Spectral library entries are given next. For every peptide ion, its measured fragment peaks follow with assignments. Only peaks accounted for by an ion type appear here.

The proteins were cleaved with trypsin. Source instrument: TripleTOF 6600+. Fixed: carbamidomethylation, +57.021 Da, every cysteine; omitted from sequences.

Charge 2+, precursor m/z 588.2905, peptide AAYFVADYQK
1033.504  430 [y8];
870.435  856 [y7];
723.363  999 [y6];
553.266  143 [y4];
517.251  143 [y8²⁺];
453.216  191 [b4];
410.211  96 [int. YFV];
382.173  121 [int. AYF];
306.144  483 [b3];
147.113  143 [y1];
136.077  938 [imm Y];
120.080  96 [imm F];
115.088  96 [a2]
Estimated probability: 0.99

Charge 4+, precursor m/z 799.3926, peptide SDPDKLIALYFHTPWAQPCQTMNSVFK
1983.993  176 [b17];
1855.935  192 [b16];
1784.903  101 [b15];
1756.893  50 [a15];
1211.554  999 [y10];
1193.534  50 [y10-H2O];
1116.589  50 [b10];
1114.497  134 [y9];
1031.469  67 [y17-NH3²⁺];
954.476  243 [y8];
937.458  143 [y8-NH3];
840.452  82 [b8];
826.411  245 [y7];
769.399  72 [b7];
725.361  109 [y6];
656.327  151 [b6];
638.386  57 [int. PDKLIA];
597.765  67 [y10-NH3²⁺];
597.283  50 [y10-H2O²⁺];
594.320  94 [y5];
549.233  50 [y9-NH3²⁺];
341.182  42 [int. PDK];
294.182  51 [y2];
258.088  84 [int. PC];
230.095  75 [int. PC-CO];
147.113  59 [y1]
Estimated probability: 0.99